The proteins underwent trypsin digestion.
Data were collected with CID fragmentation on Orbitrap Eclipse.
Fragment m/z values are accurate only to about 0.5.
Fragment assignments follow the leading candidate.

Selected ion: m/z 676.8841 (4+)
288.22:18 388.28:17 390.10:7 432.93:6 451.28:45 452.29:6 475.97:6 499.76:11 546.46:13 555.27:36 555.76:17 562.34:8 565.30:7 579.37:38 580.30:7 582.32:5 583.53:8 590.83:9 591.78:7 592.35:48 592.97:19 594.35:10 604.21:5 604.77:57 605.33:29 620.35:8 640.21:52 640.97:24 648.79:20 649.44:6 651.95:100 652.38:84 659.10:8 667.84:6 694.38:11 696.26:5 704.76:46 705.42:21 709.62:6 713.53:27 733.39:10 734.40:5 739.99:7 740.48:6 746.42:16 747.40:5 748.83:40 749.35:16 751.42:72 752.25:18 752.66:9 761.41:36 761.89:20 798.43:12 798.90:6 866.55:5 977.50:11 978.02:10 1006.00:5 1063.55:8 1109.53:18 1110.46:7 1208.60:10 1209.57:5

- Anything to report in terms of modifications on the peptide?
  Yes. Modification entry: a TMTpro tag on the N-terminus, a TMTpro tag on K11 and a TMTpro tag on K15.

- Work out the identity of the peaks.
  [(451.28, "y(1) +K[TMTpro]"), (579.37, "y(2) +Q"), (694.38, "y(3) +D"), (592.35, "y(5)++ +K[TMTpro]G"), (648.79, "y(6)++ +I"), (713.53, "y(7)++ +E"), (748.83, "y(8)++ +A"), (499.76, "y(8)+++"), (798.43, "y(9)++ +V"), (652.38, "y(12)+++ +DNE"), (452.29, "b(1) +[TMTpro]-F"), (565.30, "b(2) +I"), (866.55, "b(4) +WD"), (1109.53, "b(6) +NE"), (555.27, "b(6)++"), (1208.60, "b(7) +V"), (604.77, "b(7)++"), (640.21, "b(8)++ +A"), (704.76, "b(9)++ +E"), (761.41, "b(10)++ +I"), (1006.00, "b(12)++ +K[TMTpro]G"), (1063.55, "b(13)++ +D"), (562.34, "y(2)-NH3"), (739.99, "y(8)-H2O++"), (733.39, "b(3)-H2O or y(4)-H2O"), (751.42, "y(4) or b(3)"), (977.50, "y(12)++ or b(11)++"), (580.30, "y(2) isotope"), (1110.46, "b(6) isotope"), (1209.57, "b(7) isotope")]

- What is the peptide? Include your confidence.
  [TMTpro]-FIWDNEVAEIK[TMTpro]GDQK[TMTpro] - 99%

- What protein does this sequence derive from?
  Thioredoxin reductase (KY5_4053, A0A291QBI7), residues 199 to 213.

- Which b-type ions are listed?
  b1, b2, b4, b6, b7, b8, b9, b10, b12 and b13.